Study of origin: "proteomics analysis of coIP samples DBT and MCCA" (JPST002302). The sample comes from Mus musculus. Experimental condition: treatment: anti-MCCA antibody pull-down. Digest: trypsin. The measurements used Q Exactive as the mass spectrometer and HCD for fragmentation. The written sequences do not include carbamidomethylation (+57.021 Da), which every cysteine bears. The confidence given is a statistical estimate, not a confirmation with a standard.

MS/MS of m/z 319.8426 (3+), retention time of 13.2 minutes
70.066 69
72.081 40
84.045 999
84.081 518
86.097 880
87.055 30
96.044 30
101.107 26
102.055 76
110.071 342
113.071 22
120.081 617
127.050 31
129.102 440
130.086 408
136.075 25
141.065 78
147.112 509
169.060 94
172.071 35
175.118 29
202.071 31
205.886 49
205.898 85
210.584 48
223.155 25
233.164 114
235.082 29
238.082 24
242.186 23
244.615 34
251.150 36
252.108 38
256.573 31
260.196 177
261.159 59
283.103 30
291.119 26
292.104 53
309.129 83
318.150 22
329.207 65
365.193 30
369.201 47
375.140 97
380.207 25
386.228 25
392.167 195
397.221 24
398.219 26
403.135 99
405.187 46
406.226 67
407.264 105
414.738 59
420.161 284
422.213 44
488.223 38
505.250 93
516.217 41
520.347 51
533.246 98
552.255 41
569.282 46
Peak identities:
147.11: y1
260.20: y2
407.26: y3
520.35: y4
329.21: y5²⁺
386.23: y6²⁺
414.74: y7²⁺
129.10: y1-H2O
130.09: y1-NH3
242.19: y2-H2O
406.23: y7-NH3²⁺
169.06: b2-H2O
283.10: b3-H2O
420.16: b4-H2O
210.58: b4-H2O²⁺
533.25: b5-H2O
102.06: a1
172.07: internal GN
223.16: internal HL-CO
233.16: internal LF-CO
251.15: internal HL
252.11: internal NH
261.16: internal LF
309.13: internal GNH
365.19: internal NHL
398.22: internal HLF
422.21: internal GNHL
84.05: immonium E-H2O
84.08: immonium K-NH3
86.10: immonium L/I
87.06: immonium N
101.11: immonium K
110.07: immonium H
120.08: immonium F
ID: EGNHLFLK (confidence 0.99)
Mass error: -2.1 ppm; Bond coverage: 7 of 7; Species: Mus musculus